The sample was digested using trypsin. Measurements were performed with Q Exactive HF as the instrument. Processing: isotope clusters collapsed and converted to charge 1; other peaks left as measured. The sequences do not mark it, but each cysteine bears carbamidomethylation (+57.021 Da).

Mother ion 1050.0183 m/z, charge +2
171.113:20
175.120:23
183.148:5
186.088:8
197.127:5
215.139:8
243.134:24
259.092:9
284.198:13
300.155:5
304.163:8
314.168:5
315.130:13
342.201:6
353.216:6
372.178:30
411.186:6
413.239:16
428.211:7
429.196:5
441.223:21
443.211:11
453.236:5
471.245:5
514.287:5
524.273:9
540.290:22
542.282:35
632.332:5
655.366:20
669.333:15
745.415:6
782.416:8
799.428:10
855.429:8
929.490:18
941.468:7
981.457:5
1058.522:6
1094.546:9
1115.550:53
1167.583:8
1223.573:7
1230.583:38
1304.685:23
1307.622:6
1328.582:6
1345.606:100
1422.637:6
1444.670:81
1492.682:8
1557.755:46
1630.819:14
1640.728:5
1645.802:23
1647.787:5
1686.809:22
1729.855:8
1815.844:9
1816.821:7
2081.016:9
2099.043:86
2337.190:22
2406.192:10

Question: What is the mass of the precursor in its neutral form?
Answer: 2098.022 Da = 2 × (m/z − 1.00728).

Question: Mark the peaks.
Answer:
- y1, 175.120
- y2, 304.163
- y3, 441.223
- y4, 540.290
- y5, 669.333
- y6, 782.416
- y7, 929.490
- y8, 1058.522
- y9, 1115.550
- y10, 1230.583
- y11, 1345.606
- y12, 1444.670
- y13, 1557.755
- y14, 1686.809
- y15, 1815.844
- b2, 171.113
- b3, 284.198
- b4, 413.239
- b5, 542.282
- b6, 655.366
- y11-NH3, 1328.582
- b5-H2O, 524.273
- a5, 514.287
- p, 2099.043
- int IE-CO, 215.139
- int IE, 243.134
- int EE, 259.092
- int VIE, 342.201
- int IEE, 372.178
- int LVDD, 443.211
- int VIEE, 471.245

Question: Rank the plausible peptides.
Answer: AVIEELVDDGEFLEVHER (very strong)

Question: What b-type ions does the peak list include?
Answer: b2, b3, b4, b5 and b6.

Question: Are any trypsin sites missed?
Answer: None were missed.

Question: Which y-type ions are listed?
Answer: y1, y2, y3, y4, y5, y6, y7, y8, y9, y10, y11, y12, y13, y14 and y15.